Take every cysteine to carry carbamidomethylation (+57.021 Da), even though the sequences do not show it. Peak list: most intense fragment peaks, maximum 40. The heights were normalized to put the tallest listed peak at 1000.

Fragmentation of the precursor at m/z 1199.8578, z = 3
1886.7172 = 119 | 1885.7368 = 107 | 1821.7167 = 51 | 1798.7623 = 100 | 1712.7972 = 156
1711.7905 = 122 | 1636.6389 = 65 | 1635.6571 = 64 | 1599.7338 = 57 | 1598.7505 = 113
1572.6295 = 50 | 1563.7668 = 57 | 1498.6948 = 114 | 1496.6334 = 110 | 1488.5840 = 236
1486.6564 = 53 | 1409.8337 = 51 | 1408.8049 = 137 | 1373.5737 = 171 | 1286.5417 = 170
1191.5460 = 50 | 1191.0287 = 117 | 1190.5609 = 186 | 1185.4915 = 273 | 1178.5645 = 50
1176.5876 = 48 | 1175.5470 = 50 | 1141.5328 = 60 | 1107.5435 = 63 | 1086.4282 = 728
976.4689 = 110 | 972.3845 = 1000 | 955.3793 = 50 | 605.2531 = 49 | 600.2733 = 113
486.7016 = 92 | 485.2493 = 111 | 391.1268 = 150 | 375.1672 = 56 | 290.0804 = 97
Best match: TICETPGCIHAASSILSYM[Oxidation]DSTVNPCDDFYR picked at isotope +1 (prob. 80%) / TICETPTCISAATSILENM[Oxidation]DTSVNPCDDFYR (prob. 10%)
Another sequence also explains some of the peaks.
Neutral mass: 3596.552 Da (M+1 peak)
Peak annotations (first sequence):
1886.7172 = 119 <unassigned> | 1885.7368 = 107 <y15> | 1821.7167 = 51 <unassigned> | 1798.7623 = 100 <p 2+> | 1712.7972 = 156 <b16 13C>
1711.7905 = 122 <b16> | 1636.6389 = 65 <unassigned> | 1635.6571 = 64 <y13> | 1599.7338 = 57 <unassigned> | 1598.7505 = 113 <b15>
1572.6295 = 50 <unassigned> | 1563.7668 = 57 <unassigned> | 1498.6948 = 114 <unassigned> | 1496.6334 = 110 <y26 2+> | 1488.5840 = 236 <y12>
1486.6564 = 53 <unassigned> | 1409.8337 = 51 <unassigned> | 1408.8049 = 137 <unassigned> | 1373.5737 = 171 <y11> | 1286.5417 = 170 <y10>
1191.5460 = 50 <unassigned> | 1191.0287 = 117 <unassigned> | 1190.5609 = 186 <unassigned> | 1185.4915 = 273 <y9> | 1178.5645 = 50 <unassigned>
1176.5876 = 48 <unassigned> | 1175.5470 = 50 <unassigned> | 1141.5328 = 60 <unassigned> | 1107.5435 = 63 <unassigned> | 1086.4282 = 728 <y8>
976.4689 = 110 <unassigned> | 972.3845 = 1000 <y7> | 955.3793 = 50 <y7-NH3> | 605.2531 = 49 <b5> | 600.2733 = 113 <y4>
486.7016 = 92 <y7 2+> | 485.2493 = 111 <y3> | 391.1268 = 150 <CET internal> | 375.1672 = 56 <b3> | 290.0804 = 97 <CE internal>

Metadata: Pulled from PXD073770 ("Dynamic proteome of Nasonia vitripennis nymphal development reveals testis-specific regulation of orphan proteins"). The sample material stems from Nasonia vitripennis. Digestion: trypsin. Instrument | Q Exactive HF.